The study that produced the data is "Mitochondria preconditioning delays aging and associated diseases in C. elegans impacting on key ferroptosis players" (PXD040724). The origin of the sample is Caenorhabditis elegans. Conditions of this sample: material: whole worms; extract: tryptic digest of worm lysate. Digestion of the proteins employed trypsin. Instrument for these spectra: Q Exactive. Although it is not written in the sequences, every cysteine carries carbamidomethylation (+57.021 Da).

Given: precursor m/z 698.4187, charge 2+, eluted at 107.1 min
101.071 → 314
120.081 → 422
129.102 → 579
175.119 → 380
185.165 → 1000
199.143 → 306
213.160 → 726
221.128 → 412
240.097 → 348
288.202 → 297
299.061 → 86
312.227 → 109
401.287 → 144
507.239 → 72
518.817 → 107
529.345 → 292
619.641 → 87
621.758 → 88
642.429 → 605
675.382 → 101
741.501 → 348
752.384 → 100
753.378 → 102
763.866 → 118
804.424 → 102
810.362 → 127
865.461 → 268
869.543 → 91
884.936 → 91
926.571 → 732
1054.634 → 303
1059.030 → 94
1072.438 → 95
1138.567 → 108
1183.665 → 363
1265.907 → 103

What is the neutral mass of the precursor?
The calculation (m/z − 1.00728) × 2 returns 1394.823 Da.

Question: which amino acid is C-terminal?
The residue is arginine (R).

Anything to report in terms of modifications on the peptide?
None to report.

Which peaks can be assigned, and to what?
immonium Q	101.071
y1	175.119
a2	185.165
b2	213.160
y2	288.202
y3	401.287
y4	529.345
y5	642.429
y6	741.501
y7	869.543
y8	926.571
y9	1054.634
y10	1183.665

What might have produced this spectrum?
IVEQGQVLQILR
Certainty: firm, 99%

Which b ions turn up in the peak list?
b2.

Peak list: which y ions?
y1, y2, y3, y4, y5, y6, y7, y8, y9 and y10.